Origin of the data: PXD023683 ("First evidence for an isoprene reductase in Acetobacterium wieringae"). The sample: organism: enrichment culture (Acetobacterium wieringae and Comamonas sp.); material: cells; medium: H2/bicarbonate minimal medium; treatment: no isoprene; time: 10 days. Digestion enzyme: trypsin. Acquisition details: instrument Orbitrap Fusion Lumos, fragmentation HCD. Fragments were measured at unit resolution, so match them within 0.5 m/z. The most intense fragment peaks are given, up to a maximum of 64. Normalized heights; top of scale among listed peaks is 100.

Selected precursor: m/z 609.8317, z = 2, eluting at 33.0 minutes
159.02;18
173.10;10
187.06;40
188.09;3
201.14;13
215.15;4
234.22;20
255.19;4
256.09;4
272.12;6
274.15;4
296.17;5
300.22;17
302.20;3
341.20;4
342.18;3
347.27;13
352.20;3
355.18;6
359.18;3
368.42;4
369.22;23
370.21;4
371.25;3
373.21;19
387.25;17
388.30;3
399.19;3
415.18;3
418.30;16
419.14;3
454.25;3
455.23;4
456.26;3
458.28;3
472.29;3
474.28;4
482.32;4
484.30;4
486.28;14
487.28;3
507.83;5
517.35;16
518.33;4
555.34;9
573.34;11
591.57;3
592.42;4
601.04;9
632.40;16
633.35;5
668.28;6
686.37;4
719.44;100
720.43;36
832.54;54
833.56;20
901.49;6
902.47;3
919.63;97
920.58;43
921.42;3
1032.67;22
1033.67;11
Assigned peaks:
mz,ion
234.22,y2 +SK
347.27,y3 +I
418.30,y4 +A
517.35,y5 +V
632.40,y6 +D
719.44,y7 +S
832.54,y8 +I
919.63,y9 +S
1032.67,y10 +L
187.06,b2 +GE
300.22,b3 +L
387.25,b4 +S
901.49,y9-H2O
369.22,b4-H2O
482.32,b5-H2O
159.02,a2
272.12,a3
359.18,a4
472.29,a5
601.04,precursor-H2O 2+
388.30,b4 iso1
419.14,y4 iso1
518.33,y5 iso1
633.35,y6 iso1
720.43,y7 iso1
833.56,y8 iso1
920.58,y9 iso1
1033.67,y10 iso1
Candidate peptides:
1. GELSISDVAISK	high, 99%
Modified residues: none; Molecular formula: C52H91N13O20; Precursor mass error: -1.2 ppm; Intensity explained: 77%; Bond coverage: 9 of 11; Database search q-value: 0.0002; Observed mass: 1217.649 Da; Residues whose order the peaks leave open: G1-E2, S11-K12